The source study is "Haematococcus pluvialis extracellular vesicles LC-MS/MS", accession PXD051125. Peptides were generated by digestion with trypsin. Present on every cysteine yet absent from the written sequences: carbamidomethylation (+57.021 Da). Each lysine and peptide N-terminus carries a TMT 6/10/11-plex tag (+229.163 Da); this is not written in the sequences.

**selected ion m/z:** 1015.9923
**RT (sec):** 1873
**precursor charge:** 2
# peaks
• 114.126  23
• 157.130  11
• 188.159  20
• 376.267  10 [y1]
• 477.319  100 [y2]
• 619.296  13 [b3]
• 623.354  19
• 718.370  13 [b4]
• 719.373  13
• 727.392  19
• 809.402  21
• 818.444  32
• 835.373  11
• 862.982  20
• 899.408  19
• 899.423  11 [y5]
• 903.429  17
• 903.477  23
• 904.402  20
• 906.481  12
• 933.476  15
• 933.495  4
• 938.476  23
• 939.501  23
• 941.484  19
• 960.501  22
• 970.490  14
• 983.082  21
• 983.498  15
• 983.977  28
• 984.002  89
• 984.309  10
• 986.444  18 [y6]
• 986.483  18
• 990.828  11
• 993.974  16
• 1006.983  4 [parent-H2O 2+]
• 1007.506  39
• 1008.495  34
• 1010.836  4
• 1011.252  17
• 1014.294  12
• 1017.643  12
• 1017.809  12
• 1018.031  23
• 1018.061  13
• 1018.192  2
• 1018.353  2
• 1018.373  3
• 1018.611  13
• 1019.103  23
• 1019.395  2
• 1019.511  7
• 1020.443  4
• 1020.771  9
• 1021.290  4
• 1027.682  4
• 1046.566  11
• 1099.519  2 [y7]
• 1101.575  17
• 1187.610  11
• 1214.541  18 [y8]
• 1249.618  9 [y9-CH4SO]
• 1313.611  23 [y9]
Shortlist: {"TCQVVDLSM(ox)CDTK": 0.90}
Elemental formula: C77[13C]8H145N19[15N]2O29S3
Mass error: -9.2 ppm
Share of listed intensity explained: 20%
Bonds covered: 8 of 12
Order taken from the database: T1-Q3, M9-D11